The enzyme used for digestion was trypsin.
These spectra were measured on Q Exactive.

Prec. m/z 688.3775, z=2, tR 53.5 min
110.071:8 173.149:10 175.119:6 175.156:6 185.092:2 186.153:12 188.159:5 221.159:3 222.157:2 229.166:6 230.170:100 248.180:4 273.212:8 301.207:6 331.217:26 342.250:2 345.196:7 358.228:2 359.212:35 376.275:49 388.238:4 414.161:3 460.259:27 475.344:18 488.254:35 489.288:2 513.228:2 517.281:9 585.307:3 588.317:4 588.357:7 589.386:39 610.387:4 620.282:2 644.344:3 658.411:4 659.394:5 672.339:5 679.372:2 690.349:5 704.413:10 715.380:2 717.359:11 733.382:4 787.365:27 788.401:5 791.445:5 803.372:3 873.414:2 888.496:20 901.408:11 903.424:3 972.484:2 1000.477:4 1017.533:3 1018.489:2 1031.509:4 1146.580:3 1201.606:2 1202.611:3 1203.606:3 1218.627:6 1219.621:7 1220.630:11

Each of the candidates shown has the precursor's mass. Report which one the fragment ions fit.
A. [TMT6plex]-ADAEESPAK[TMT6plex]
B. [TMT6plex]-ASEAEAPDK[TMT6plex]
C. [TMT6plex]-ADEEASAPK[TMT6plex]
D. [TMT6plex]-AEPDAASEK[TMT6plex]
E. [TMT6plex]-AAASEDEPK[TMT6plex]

The answer is B. The b and y ion matches total 3 for A, 10 for B, 4 for C, 3 for D and 4 for E.

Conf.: very high, 99%
What each peak is:
230.170 → tag ion
273.212 → a1
301.207 → b1
376.275 → y1
388.238 → b2
489.288 → a3
517.281 → b3
588.317 → b4
588.357 → y3
659.394 → y4
679.372 → prec-H2O^2
717.359 → b5
788.401 → b6
972.484 → a8
1000.477 → b8